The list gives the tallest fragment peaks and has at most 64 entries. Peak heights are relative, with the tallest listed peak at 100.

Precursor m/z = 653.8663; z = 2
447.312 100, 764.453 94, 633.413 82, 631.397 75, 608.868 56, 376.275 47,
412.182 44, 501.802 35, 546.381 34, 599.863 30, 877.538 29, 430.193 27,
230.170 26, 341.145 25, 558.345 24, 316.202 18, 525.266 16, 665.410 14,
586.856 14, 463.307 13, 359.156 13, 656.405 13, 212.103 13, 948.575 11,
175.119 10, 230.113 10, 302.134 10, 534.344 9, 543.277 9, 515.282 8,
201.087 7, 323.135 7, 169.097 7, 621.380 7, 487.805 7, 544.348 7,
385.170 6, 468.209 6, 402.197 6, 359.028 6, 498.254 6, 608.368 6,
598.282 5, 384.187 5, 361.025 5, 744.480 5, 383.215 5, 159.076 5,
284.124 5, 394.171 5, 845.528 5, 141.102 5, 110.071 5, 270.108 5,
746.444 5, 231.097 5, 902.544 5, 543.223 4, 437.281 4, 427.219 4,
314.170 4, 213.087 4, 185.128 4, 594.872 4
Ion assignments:
376.275,y1
447.312,y2
546.381,y3
633.413,y4
764.453,y5
877.538,y6
948.575,y7
230.113,b3
359.156,b4
430.193,b5
543.277,b6
746.444,y5-H2O
212.103,b3-H2O
341.145,b4-H2O
412.182,b5-H2O
525.266,b6-H2O
402.197,a5
515.282,a6
159.076,int GT
185.128,int AI
201.087,int EA
213.087,int TE-H2O
231.097,int TE
284.124,int TEA-H2O
302.134,int TEA
314.170,int EAI
230.170,cleaved tag
Proposed peptide: AGTEAIMSVAK[+229.1629], probability 99%
Modified residues: a TMT 6/10/11-plex tag on K11 | Chemical formula: C53[13C]4H100N13[15N]O18S | Calculated monoisotopic mass: 1305.7165 Da | Backbone bonds with an ion: 8 of 10 | Protein: Menaquinol oxidoreductase (DQK91_17355, A0A6P1ZGE3) | Position in protein: 228-238 | Species: Oceanidesulfovibrio marinus | Observed mass: 1305.718 Da | Residues whose order the peaks leave open: A1-T3

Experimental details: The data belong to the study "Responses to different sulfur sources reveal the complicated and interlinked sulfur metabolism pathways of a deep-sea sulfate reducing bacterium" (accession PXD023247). Material from Oceanidesulfovibrio marinus was analysed. Sample details: run type: fraction series; strain: CS1; material: cells. Digestion enzyme: trypsin. Fragmentation was carried out by HCD, with Q Exactive Plus as the instrument.